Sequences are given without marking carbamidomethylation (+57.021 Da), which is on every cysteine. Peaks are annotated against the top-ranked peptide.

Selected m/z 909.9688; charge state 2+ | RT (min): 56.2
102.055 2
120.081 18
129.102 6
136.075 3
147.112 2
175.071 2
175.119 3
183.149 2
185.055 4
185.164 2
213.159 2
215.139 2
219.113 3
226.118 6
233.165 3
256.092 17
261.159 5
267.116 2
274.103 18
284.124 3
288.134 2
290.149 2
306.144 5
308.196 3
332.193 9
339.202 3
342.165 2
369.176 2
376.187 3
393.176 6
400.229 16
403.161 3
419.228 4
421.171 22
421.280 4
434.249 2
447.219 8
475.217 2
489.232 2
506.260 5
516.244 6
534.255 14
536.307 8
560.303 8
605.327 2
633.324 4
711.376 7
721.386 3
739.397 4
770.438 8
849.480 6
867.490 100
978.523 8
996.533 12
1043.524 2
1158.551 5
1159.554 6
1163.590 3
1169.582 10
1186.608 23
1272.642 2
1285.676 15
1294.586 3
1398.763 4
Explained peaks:
immonium E: 102.055
immonium F: 120.081
y_1-18: 129.102
y_1: 147.112
a_2: 175.071
b_2-18: 185.055
internal LV-28: 185.164
internal LV: 213.159
internal AF: 219.113
internal FL-28: 233.165
b_3-18: 256.092
internal FL: 261.159
b_3: 274.103
internal SAF-18: 288.134
internal VW[Trp->Kynurenin]: 290.149
internal SAF: 306.144
internal PPI: 308.196
y_4: 332.193
a_4: 393.176
b_4-18: 403.161
internal SAFL: 419.228
b_4: 421.171
internal PPII: 421.280
y_9^2: 434.249
y_5: 447.219
a_5: 506.260
b_5-18: 516.244
b_5: 534.255
internal PPIID: 536.307
y_6: 560.303
a_6: 605.327
b_6: 633.324
y_8: 770.438
y_9-18: 849.480
y_9: 867.490
y_10-18: 978.523
y_10: 996.533
y_11-17: 1169.582
y_11: 1186.608
y_12: 1285.676
y_13: 1398.763
ID: DSAFLVW[Trp->Kynurenin]EPPIIDGGAK
Confidence: fairly confident
Mods: oxidation to kynurenine on W7; Matched intensity: 82%; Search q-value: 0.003; Protein: Titin (TTN, Q8WZ42); Protein's organism: Homo sapiens; Residues the ladder does not order: D1-A3, P10-I11, G14-A16

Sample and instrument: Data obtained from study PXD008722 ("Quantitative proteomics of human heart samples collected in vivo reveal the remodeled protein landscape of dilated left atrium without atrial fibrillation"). Sample organism: Homo sapiens. The sample: material: right atrium biopsy; clinical group: mitral valve regurgitation; fraction: 11. Digestion of the proteins employed trypsin. Acquired on Q Exactive with HCD.